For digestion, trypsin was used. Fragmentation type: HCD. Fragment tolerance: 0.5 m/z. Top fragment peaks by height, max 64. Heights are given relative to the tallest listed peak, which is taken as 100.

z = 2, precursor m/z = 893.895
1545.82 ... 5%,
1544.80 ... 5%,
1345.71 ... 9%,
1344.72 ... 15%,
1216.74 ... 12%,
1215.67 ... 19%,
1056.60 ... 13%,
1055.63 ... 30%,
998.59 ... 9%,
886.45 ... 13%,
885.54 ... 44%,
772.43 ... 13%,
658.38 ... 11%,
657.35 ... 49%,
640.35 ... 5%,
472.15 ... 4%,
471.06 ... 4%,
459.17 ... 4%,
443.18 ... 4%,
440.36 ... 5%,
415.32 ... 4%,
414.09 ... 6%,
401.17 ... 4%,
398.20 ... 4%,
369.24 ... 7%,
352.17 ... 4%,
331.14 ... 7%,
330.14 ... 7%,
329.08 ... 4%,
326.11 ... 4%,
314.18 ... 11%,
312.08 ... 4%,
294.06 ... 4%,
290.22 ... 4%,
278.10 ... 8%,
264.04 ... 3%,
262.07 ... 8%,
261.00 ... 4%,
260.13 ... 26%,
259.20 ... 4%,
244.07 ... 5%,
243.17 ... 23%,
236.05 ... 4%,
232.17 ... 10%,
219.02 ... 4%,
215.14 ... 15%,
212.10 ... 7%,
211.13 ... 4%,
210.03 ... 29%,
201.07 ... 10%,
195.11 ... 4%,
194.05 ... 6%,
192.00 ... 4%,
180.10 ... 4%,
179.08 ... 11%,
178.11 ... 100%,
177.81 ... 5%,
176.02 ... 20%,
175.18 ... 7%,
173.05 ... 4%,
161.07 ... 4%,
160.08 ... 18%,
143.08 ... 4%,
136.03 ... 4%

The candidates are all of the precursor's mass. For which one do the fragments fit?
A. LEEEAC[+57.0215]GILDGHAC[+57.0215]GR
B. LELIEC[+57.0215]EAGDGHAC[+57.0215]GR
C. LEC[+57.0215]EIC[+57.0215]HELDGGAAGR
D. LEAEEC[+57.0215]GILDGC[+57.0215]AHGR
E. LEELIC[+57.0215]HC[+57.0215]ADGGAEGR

Answer: D, LEAEEC[+57.0215]GILDGC[+57.0215]AHGR. Ion types: b and y; matched: 11 for A, 7 for B, 5 for C, 15 for D and 6 for E.

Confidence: 99%
Peaks accounted for:
175.18 → y1
215.14 → y2-NH3 or a2
232.17 → y2
243.17 → b2
314.18 → b3
352.17 → y3-NH3
369.24 → y3
440.36 → y4
640.35 → y6-NH3
657.35 → y6
658.38 → y6 isotope
772.43 → y7
885.54 → y8
886.45 → y8 isotope
998.59 → y9
1055.63 → y10
1056.60 → y10 isotope
1215.67 → y11
1216.74 → y11 isotope
1344.72 → y12
1345.71 → y12 isotope
1544.80 → y14
1545.82 → y14 isotope